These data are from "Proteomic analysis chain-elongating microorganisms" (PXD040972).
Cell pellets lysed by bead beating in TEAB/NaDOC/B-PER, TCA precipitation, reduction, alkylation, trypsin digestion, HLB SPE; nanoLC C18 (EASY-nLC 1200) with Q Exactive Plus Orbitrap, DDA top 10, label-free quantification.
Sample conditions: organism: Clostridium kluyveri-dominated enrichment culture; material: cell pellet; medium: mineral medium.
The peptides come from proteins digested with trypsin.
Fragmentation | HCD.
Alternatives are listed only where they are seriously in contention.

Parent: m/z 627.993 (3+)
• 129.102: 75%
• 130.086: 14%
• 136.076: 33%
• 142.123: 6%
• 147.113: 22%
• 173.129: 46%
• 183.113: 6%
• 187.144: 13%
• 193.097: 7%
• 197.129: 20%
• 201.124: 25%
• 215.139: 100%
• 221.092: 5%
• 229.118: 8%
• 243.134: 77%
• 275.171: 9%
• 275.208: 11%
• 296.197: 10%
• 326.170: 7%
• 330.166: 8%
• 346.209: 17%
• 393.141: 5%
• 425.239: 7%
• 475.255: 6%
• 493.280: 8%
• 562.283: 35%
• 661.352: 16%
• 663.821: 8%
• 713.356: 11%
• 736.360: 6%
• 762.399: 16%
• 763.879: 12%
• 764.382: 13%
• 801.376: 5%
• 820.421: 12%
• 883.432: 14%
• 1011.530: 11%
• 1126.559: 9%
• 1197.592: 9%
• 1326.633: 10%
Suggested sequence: LEITVEADKFNESMKK
Match probability: 99%
Mods: none; Formula: C82H136N20O28S; Theoretical neutral mass: 1880.9554 Da; Residues the ladder does not order: L1-E2, N11-E12, S13-M14
Peak annotations:
  129.102 y1-H2O+
  130.086 y1-NH3+
  147.113 y1+
  173.129 int(TV-CO)
  183.113 int(TV-H2O)
  201.124 int(TV)
  215.139 a2+
  229.118 int(VE)
  243.134 b2+
  275.208 y2+
  330.166 int(TVE)
  493.280 y4+
  663.821 y11++
  713.356 y12++
  736.360 y6+
  763.879 y13++
  764.382 y13++ isotope
  820.421 y14++
  883.432 y7+
  1011.530 y8+
  1126.559 y9+
  1197.592 y10+
  1326.633 y11+